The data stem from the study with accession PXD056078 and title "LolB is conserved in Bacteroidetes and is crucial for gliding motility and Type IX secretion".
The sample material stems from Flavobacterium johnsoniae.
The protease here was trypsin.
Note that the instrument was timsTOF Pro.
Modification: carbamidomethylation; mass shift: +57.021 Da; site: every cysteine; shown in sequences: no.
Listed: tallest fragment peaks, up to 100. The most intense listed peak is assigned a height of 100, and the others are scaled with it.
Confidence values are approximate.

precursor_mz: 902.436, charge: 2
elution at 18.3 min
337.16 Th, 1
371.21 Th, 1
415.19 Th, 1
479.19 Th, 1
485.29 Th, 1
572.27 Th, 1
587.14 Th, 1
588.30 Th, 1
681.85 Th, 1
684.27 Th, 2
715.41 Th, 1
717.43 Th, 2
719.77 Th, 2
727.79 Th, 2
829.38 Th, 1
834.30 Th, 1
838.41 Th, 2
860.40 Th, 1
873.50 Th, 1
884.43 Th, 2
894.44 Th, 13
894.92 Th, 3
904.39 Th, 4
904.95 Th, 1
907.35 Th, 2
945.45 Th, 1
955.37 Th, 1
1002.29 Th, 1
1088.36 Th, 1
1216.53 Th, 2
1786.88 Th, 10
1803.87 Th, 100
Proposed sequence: QKNSSSDISPTAGQMPR (prob. 0.90)
Elemental formula: C72H122N24O28S; Matched intensity: 63%; Bond coverage: 4 of 16; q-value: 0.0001
Peak labels: 588.30 -> y5; 838.41 -> y16++; 371.21 -> b3; 860.40 -> b8; 1803.87 -> prec